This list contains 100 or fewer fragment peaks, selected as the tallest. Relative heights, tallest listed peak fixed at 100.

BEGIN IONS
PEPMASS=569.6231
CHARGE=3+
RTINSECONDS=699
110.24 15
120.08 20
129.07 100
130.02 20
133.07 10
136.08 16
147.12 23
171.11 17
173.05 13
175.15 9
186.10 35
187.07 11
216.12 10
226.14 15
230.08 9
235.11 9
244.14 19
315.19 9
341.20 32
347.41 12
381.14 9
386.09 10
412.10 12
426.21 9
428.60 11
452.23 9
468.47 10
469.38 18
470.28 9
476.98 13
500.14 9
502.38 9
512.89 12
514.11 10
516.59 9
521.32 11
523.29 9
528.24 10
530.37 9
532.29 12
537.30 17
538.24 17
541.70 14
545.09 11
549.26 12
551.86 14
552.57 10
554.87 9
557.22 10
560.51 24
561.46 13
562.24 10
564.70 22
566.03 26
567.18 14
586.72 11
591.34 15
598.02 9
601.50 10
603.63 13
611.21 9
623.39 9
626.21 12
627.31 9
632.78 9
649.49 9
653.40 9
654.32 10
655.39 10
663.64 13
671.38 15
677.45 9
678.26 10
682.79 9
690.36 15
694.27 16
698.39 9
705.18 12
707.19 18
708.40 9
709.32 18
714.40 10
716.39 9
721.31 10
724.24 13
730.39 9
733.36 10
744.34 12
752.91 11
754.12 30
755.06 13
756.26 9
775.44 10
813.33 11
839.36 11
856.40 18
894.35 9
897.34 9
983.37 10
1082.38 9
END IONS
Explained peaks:
  129.07 y1-H2O
  341.20 y3
  147.12 y1
  244.14 y2
  469.38 y4
  709.32 b7 or y6-NH3
  226.14 y2-H2O
  549.26 y5-NH3
  813.33 y7
  216.12 b2
  523.29 b5
  894.35 b9
  426.21 b4
  452.23 y4-NH3
Hits:
1) KSLPPGEANSC[Carbamidomethyl]PQPPK, probability 99%
Modifications: carbamidomethylation on C11 | Elemental formula: C73H119N21O24S | Calculated mass: 1705.8458 Da | Precursor error: +1.0 ppm | Intensity explained: 22% | Source protein: Bifunctional lysine-specific demethylase and histidyl-hydroxylase NO66 (NO66, Q7K4H4) | Protein positions: 154-169 | Protein's organism: Drosophila melanogaster | Precursor neutral mass: 1705.847 Da | Residues the ladder does not order: K1-S2, L3-P4, G6-N9, S10-P12

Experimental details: Species listed for the study: Drosophila melanogaster and Homo sapiens. The sample: strain: S2. The digestion used trypsin. Instrument: Orbitrap Fusion. Fragments were measured at unit resolution, so match them within 0.5 m/z.